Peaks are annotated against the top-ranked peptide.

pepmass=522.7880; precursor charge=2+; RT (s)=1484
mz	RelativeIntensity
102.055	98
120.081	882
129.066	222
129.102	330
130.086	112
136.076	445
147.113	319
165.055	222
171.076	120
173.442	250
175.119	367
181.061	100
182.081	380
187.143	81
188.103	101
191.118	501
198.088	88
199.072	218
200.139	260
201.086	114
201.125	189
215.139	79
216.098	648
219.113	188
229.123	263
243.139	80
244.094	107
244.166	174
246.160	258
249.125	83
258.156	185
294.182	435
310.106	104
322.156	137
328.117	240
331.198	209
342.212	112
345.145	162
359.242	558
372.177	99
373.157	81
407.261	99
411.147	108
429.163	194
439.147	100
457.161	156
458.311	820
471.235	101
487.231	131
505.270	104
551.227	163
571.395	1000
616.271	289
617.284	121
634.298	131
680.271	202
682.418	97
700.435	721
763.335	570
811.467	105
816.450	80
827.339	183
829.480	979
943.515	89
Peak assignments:
mz,ion
102.055,imm E
175.119,y1
188.103,a2
198.088,b2-18
199.072,b2-17
216.098,b2
244.094,int. NE
246.160,y2
328.117,b3-17
342.212,y3-17
345.145,b3
359.242,y3
372.177,int. EEL
457.161,b4-17
458.311,y4
571.395,y5
682.418,y6-18
700.435,y6
811.467,y7-18
829.480,y7
943.515,y8
Leading candidate: TNEELVIAR, 99%
Elemental formula: C44H77N13O16 | Theoretical neutral mass: 1043.5611 Da | Precursor error: +0.3 ppm | Bonds covered: 8 of 8 | Species: Fusobacterium nucleatum | Cleavage: one end was not made by the enzyme

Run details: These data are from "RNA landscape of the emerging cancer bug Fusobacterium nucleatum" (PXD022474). organism=Fusobacterium nucleatum subsp. nucleatum ATCC 23726. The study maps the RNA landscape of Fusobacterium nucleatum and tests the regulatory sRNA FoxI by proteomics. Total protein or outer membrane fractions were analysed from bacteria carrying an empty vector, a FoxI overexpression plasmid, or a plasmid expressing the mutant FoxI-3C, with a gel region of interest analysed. Experimental condition: strain: ATCC 23726. Digestion enzyme: trypsin. Precursors were fragmented using HCD; instrument: Orbitrap Fusion.